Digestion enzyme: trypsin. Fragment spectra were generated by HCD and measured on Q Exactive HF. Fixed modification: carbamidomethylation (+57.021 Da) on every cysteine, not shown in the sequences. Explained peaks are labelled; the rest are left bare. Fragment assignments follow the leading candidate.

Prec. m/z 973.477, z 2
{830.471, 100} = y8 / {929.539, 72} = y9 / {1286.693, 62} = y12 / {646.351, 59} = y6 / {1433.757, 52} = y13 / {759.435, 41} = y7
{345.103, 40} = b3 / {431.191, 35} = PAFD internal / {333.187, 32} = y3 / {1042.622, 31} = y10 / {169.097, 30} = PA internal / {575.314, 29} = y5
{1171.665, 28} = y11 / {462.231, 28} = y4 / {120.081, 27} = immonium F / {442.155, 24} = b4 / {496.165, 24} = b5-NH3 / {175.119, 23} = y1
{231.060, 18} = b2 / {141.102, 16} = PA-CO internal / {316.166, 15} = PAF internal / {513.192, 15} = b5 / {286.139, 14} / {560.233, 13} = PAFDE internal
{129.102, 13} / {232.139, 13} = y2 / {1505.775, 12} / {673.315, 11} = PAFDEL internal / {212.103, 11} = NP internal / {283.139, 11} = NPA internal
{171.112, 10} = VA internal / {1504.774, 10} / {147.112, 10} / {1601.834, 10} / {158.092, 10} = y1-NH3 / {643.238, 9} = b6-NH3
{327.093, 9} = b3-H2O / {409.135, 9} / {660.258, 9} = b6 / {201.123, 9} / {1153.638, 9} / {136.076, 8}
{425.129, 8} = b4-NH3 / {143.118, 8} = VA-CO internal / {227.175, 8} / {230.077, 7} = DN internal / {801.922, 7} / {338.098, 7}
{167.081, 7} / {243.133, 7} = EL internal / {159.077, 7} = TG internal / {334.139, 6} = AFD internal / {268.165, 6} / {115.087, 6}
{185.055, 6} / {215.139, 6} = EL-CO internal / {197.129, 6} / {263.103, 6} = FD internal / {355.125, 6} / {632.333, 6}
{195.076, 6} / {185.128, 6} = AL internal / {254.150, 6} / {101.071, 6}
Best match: DDNPAFDELVALALETGR
Confidence in the match: almost certain, 99%
Alternative assignments: -
Chemical formula: C84H132N22O31; Theoretical neutral mass: 1944.9429 Da; Explained intensity: 84%; Cleavages seen: 16 of 17; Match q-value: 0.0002; Measured neutral mass: 1944.939 Da; Residues the ladder does not order: none